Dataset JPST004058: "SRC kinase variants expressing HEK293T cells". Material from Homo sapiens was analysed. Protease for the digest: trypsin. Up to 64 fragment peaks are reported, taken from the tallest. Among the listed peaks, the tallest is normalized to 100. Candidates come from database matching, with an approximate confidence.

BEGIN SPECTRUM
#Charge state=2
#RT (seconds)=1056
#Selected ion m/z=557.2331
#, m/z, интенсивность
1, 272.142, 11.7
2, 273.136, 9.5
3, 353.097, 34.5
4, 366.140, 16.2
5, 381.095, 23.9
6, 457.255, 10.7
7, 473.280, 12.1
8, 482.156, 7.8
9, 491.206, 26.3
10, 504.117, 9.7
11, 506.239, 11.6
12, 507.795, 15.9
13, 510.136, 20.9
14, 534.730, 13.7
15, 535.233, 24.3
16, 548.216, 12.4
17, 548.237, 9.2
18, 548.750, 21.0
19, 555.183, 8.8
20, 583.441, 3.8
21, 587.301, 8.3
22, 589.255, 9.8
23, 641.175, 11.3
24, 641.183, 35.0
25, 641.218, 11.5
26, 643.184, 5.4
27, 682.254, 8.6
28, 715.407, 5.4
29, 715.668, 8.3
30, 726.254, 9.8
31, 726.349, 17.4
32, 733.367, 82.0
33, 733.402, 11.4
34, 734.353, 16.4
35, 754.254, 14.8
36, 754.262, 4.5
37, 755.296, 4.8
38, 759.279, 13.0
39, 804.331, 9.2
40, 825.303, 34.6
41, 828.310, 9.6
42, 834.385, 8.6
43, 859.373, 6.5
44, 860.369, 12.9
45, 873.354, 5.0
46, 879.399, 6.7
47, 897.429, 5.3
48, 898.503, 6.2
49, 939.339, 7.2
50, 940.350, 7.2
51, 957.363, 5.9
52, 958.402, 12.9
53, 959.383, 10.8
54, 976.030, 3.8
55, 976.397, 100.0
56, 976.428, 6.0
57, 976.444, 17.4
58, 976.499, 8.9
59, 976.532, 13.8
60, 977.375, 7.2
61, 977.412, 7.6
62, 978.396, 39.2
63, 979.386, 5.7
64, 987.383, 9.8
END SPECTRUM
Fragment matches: 473.280 -> y(4), 733.367 -> y(6) +EM, 976.397 -> y(7) +Y(ph), 381.095 -> b(2) +HY(ph), 510.136 -> b(3) +E, 641.175 -> b(4) +M, 754.262 -> b(5) +L, 825.303 -> b(6) +A, 939.339 -> b(7) +N, 587.301 -> y(5)-NH3, 959.383 -> y(7)-NH3, 353.097 -> a(2), 548.216 -> parent-H2O²⁺, 504.117 -> int(Y(ph)EM), 940.350 -> b(7) iso1
What it could be:
1) HY(ph)EMLANR [confident, 99%]
Chemical formula: C44H69N14O16PS
Calculated mass: 1112.4474 Da
Matched intensity: 40%
Bonds covered: 7 of 7
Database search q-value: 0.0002
Protein: Protein transport protein Sec23B (SEC23B, Q15437)
Species: Homo sapiens
Order taken from the database: none